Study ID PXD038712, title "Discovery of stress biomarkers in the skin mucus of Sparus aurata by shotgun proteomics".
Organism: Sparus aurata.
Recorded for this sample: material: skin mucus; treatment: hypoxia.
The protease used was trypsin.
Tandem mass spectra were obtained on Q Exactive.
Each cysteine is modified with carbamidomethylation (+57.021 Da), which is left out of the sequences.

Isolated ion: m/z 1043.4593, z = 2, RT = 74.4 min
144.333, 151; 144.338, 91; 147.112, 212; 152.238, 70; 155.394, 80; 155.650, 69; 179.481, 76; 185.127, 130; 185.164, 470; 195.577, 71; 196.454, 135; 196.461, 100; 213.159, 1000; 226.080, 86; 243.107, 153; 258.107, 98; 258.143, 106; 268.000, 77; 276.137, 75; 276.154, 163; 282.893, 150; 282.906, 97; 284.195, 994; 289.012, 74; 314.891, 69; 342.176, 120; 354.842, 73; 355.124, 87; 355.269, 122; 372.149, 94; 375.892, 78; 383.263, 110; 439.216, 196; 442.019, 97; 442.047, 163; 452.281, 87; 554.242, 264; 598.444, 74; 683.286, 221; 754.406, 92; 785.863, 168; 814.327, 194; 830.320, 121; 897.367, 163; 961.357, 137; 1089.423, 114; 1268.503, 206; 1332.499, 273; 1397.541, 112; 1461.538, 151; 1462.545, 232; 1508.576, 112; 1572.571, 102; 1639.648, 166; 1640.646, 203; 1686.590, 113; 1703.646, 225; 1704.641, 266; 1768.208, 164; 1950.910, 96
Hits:
#1 VLAVNQENEQMM[Oxidation]EDYEK	0.60
#2 VLAVNQENEQM[Oxidation]MEDYEK	0.40
The site of the modification is ambiguous.
Precursor neutral mass: 2084.904 Da
Matched peaks, taking the likeliest candidate:
144.333, 151 [unknown]; 144.338, 91 [unknown]; 147.112, 212 [y1]; 152.238, 70 [unknown]; 155.394, 80 [unknown]; 155.650, 69 [unknown]; 179.481, 76 [unknown]; 185.127, 130 [internal LA]; 185.164, 470 [a2]; 195.577, 71 [unknown]; 196.454, 135 [unknown]; 196.461, 100 [unknown]; 213.159, 1000 [b2]; 226.080, 86 [unknown]; 243.107, 153 [internal NQ]; 258.107, 98 [internal QE]; 258.143, 106 [y2-H2O]; 268.000, 77 [unknown]; 276.137, 75 [unknown]; 276.154, 163 [y2]; 282.893, 150 [unknown]; 282.906, 97 [unknown]; 284.195, 994 [b3]; 289.012, 74 [unknown]; 314.891, 69 [unknown]; 342.176, 120 [internal VNQ]; 354.842, 73 [unknown]; 355.124, 87 [unknown]; 355.269, 122 [a4]; 372.149, 94 [internal NQE]; 375.892, 78 [unknown]; 383.263, 110 [b4]; 439.216, 196 [y3]; 442.019, 97 [unknown]; 442.047, 163 [unknown]; 452.281, 87 [unknown]; 554.242, 264 [y4]; 598.444, 74 [unknown]; 683.286, 221 [y5]; 754.406, 92 [b7]; 785.863, 168 [unknown]; 814.327, 194 [unknown]; 830.320, 121 [y6]; 897.367, 163 [y7-CH4SO]; 961.357, 137 [y7]; 1089.423, 114 [y8]; 1268.503, 206 [y10-CH4SO]; 1332.499, 273 [y10]; 1397.541, 112 [y11-CH4SO]; 1461.538, 151 [y11]; 1462.545, 232 [y11 isotope]; 1508.576, 112 [unknown]; 1572.571, 102 [y12-NH3]; 1639.648, 166 [y13-CH4SO]; 1640.646, 203 [y13-CH4SO isotope]; 1686.590, 113 [unknown]; 1703.646, 225 [y13]; 1704.641, 266 [y13 isotope]; 1768.208, 164 [unknown]; 1950.910, 96 [unknown]